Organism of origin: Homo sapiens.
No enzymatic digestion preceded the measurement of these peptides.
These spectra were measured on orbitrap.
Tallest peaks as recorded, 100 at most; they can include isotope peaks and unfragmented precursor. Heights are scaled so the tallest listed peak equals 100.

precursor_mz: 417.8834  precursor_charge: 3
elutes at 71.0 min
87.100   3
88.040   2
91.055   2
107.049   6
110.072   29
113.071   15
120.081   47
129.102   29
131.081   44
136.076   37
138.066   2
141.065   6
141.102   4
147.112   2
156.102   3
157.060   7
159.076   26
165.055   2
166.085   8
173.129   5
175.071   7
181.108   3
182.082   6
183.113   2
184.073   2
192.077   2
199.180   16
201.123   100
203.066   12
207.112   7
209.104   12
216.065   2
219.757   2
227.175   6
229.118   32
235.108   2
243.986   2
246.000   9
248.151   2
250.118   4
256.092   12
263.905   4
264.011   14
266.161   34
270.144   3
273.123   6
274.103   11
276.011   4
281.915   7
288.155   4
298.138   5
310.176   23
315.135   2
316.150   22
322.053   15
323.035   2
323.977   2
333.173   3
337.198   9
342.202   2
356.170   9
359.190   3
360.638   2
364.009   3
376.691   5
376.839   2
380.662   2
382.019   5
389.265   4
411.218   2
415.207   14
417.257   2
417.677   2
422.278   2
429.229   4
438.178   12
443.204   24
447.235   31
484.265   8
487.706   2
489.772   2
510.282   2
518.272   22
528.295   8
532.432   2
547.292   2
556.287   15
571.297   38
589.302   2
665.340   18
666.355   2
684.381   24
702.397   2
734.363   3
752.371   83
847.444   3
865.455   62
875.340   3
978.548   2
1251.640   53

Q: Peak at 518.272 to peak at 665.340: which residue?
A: Subtraction gives 147.068, which matches the residue mass of phenylalanine (F) (147.068).

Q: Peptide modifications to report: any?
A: No.

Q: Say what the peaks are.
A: y1 +Y = 182.082, y2 +K = 310.176, y3 +H = 447.235, y4 +A = 518.272, y5 +F = 665.340, y5++ = 333.173, y6 +S = 752.371, y6++ = 376.691, y7 +L = 865.455, y8 +I = 978.548, y8++ = 489.772, y9++ +D = 547.292, b2 +AS = 159.076, b3 +D = 274.103, b7 = 734.363, y7-H2O = 847.444, b2-H2O = 141.065, b3-H2O = 256.092, a2 = 131.081, precursor = 1251.640, internal LS-CO = 173.129, internal SD-CO = 175.071, internal AH-CO = 181.108, internal LS-H2O = 183.113, internal IL-CO = 199.180, internal LS = 201.123, internal SD = 203.066, internal SF-CO = 207.112, internal AH = 209.104, internal IL = 227.175, internal DI = 229.118, internal SF = 235.108, internal HK = 266.161, internal SDI-H2O = 298.138, internal SDI = 316.150, internal AHK = 337.198, internal DIL = 342.202, internal FAH = 356.170, internal SFAH = 443.204, internal FAHK = 484.265, imm. D = 88.040, imm. H = 110.072, imm. F = 120.081, imm. Y = 136.076

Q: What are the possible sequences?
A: ASDILSFAHKY [0.99]

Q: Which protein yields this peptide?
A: Transient receptor potential cation channel subfamily M member 1 (TRPM1, Q7Z4N2), residues 285 to 295.

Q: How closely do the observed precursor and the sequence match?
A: Compared with the calculated m/z (417.8838), the error amounts to -0.9 ppm.

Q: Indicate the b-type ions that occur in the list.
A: b2, b3 and b7.